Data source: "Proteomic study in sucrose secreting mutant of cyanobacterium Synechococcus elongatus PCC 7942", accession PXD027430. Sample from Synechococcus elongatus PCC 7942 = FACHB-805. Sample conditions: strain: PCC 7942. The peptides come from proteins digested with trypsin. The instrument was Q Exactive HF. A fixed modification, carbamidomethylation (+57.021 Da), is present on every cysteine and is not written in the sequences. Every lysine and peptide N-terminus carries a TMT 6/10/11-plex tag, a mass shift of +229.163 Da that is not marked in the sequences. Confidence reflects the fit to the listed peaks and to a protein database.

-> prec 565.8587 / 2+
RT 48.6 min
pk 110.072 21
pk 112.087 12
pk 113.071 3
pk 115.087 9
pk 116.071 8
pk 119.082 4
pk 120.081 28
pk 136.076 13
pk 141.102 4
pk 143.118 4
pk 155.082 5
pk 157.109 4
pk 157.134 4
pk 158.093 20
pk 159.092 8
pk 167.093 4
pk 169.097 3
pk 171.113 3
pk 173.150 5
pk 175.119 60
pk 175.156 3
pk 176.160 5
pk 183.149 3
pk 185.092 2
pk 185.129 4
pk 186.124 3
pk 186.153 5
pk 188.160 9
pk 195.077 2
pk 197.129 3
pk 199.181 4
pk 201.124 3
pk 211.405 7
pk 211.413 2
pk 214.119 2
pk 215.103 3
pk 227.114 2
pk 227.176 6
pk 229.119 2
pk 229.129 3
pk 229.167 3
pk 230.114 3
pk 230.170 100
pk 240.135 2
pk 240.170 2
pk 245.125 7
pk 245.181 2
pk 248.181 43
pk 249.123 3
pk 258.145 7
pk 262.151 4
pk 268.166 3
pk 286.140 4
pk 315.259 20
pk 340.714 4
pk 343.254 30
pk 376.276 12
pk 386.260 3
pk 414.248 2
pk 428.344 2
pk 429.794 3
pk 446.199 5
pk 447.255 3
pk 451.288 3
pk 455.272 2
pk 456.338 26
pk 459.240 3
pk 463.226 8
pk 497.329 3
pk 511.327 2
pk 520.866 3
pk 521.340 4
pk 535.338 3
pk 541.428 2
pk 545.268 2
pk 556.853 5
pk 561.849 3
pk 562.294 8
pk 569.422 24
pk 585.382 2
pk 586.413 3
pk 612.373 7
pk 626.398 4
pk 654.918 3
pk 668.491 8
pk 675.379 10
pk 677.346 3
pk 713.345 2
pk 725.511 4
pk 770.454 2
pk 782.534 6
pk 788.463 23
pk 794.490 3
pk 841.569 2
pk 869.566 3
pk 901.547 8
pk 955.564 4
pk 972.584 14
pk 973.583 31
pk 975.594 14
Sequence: ILLVGGSSR
P(correct): 99%
Modifications: only the fixed ones; Calculated mass: 1129.7022 Da; Error: +0.6 ppm; Matched intensity: 49%; Order taken from the database: none
Fragment ions: 175.119 = y1, 262.151 = y2, 463.226 = y5, 562.294 = y6, 675.379 = y7, 788.463 = y8, 343.254 = b1, 456.338 = b2, 569.422 = b3, 668.491 = b4, 725.511 = b5, 782.534 = b6, 869.566 = b7, 157.109 = y1-H2O, 158.093 = y1-NH3, 245.125 = y2-NH3, 446.199 = y5-NH3, 545.268 = y6-NH3, 770.454 = y8-H2O, 315.259 = a1, 428.344 = a2, 541.428 = a3, 841.569 = a7, 556.853 = p-H2O^2, 214.119 = internal VGG, 112.087 = imm. R-NH3, 230.170 = cleaved tag